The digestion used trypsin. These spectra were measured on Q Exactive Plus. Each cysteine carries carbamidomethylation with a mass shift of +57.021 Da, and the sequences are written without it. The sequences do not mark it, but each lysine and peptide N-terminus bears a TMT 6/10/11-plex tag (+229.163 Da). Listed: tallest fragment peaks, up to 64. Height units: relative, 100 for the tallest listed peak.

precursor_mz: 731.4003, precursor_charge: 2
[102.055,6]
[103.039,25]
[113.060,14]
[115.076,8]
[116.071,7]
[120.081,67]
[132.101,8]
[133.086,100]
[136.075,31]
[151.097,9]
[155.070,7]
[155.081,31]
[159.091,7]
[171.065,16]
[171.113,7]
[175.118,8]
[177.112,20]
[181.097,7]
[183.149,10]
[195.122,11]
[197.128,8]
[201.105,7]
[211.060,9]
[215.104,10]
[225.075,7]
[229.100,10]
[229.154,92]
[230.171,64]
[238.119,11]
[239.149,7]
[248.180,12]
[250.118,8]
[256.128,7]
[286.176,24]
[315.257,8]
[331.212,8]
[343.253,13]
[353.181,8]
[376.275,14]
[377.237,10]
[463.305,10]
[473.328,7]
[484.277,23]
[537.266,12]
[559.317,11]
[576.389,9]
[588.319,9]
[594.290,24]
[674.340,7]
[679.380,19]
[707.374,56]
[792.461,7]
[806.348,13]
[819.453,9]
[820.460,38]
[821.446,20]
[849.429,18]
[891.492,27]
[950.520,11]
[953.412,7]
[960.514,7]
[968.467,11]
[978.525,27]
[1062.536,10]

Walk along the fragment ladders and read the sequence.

The neutral mass calculated from the precursor m/z 731.4003 and charge 2+ is 1460.786 Da.

From the C-terminus, the y series, with water plus one proton (19.018) as its origin:
y1 132.101: +113.083 = L/I
y2 229.154: +97.053 = P
y3 286.176: +57.022 = G
y5 484.277: +198.101 = a mass that would fit P + T
Taking the last y ion from MH+ leaves 977.52 = a gap (residues unknown)

From a start of one proton (1.007), the b ions read from the N-terminal end:
b1 377.237: +376.230 = F with the terminal +229.16
b2 537.266: +160.029 = C(+57.02)
b3 594.290: +57.024 = G
b4 707.374: +113.084 = L/I
b5 820.460: +113.086 = L/I
b6 891.492: +71.032 = A
b7 978.525: +87.033 = S

The steps fix FCGLLAS[198.101 Da]GPL, where a mass stands for residues that they leave open. Each L may be isoleucine.

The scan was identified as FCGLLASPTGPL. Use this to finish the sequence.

198.101 = PT (calculated 198.100)
Total: 1460.790 Da calculated, 1460.786 Da from the precursor.

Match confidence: near certain
Interpreted peaks: 132.101: y1, 229.154: y2, 286.176: y3, 484.277: y5, 377.237: b1, 537.266: b2, 594.290: b3, 707.374: b4, 820.460: b5, 891.492: b6, 978.525: b7, 960.514: b7-H2O, 679.380: a4, 792.461: a5, 238.119: int ASP-H2O, 256.128: int ASP, 353.181: int PTGP, 120.081: imm. F, 230.171: intact tag